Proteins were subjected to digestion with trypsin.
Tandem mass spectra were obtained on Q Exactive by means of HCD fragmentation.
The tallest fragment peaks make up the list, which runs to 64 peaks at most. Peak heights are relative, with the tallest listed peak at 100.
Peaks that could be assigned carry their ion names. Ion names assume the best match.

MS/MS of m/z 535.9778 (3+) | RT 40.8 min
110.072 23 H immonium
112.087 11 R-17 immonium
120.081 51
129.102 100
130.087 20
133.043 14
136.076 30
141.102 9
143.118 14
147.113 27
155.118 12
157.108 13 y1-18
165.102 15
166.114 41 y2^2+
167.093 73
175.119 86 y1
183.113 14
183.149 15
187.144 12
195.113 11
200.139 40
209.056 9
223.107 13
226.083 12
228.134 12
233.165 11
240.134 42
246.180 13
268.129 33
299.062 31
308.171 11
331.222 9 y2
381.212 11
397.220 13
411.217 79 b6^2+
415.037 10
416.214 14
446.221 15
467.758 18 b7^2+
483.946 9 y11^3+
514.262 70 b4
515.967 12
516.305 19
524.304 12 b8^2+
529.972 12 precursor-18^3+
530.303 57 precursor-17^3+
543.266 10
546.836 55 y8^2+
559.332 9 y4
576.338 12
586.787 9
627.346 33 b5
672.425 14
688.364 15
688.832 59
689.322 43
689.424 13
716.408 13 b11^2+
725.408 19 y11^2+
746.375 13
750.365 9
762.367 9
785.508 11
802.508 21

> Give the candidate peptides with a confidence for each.
RIEDIH(cam)LLVERR [0.90]